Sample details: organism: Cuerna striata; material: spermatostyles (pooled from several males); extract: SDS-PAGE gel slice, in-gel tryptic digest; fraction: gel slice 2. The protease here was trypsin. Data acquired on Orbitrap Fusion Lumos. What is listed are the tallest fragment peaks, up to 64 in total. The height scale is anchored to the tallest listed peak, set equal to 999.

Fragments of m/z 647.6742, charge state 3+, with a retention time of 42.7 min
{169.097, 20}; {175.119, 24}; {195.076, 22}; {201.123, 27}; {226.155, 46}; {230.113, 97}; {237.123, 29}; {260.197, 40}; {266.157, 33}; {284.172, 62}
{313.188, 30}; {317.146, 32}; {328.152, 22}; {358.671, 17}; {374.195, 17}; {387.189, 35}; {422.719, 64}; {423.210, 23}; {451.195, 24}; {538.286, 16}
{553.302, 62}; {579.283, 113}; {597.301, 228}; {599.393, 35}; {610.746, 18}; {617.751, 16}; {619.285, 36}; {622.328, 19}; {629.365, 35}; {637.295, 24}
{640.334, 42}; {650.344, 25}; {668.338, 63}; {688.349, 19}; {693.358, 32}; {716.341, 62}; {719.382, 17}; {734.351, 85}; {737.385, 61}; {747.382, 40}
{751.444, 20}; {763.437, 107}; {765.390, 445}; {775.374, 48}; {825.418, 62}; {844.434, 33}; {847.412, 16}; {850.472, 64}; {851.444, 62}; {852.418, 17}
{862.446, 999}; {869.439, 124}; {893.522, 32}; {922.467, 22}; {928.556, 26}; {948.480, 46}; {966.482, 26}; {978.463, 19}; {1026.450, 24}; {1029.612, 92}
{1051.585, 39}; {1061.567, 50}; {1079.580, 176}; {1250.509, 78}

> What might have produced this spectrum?
TQSPKPETPLPPAPSEHK, very strong

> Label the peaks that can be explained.
y2: 284.172
y5: 597.301
y6: 668.338
y7: 765.390
y8: 862.446
b2: 230.113
b3: 317.146
b8: 869.439
b9: 966.482
b10: 1079.580
y5-H2O: 579.283
y7-H2O: 747.382
y7-H2O 2+: 374.195
y8-H2O: 844.434
y8-H2O 2+: 422.719
y8-NH3 2+: 423.210
b6-NH3: 622.328
b8-NH3: 852.418
b9-H2O: 948.480
b10-H2O: 1061.567
a10: 1051.585
internal PA: 169.097
internal PK: 226.155
internal SPK: 313.188
internal PET: 328.152
internal PSEH: 451.195
internal PETPL: 538.286
internal PKPET: 553.302
internal PAPSEH: 619.285

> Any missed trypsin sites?
No missed sites.

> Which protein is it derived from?
Uncharacterized protein (g.37657, A0A1B6GG74, Cuerna arida), residues 60 to 77.